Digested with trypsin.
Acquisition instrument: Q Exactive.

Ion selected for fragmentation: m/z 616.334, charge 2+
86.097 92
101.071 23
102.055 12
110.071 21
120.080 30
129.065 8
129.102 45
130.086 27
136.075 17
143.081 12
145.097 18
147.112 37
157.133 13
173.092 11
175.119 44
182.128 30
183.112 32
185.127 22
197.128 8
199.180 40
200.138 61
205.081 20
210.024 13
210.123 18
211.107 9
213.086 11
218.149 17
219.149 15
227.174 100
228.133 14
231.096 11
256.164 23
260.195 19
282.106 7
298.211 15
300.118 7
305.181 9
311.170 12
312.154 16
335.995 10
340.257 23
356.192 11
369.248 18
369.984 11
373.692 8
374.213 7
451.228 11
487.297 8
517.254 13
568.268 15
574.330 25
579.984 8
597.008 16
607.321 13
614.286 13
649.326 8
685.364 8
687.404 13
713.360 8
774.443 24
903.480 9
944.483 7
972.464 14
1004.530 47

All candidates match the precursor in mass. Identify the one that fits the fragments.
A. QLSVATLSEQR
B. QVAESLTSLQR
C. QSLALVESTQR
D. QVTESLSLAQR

QVTESLSLAQR, option D. Series b and y, matched ions: 2 for A, 3 for B, 2 for C and 9 for D.

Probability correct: 0.99
What each peak is:
mz,ion
175.119,y1
374.213,y3
487.297,y4
574.330,y5
687.404,y6
774.443,y7
903.480,y8
1004.530,y9
228.133,b2
210.123,b2-H2O
211.107,b2-NH3
311.170,b3-H2O
312.154,b3-NH3
101.071,a1
200.138,a2
607.321,parent-H2O++
86.097,immonium L/I
102.055,immonium E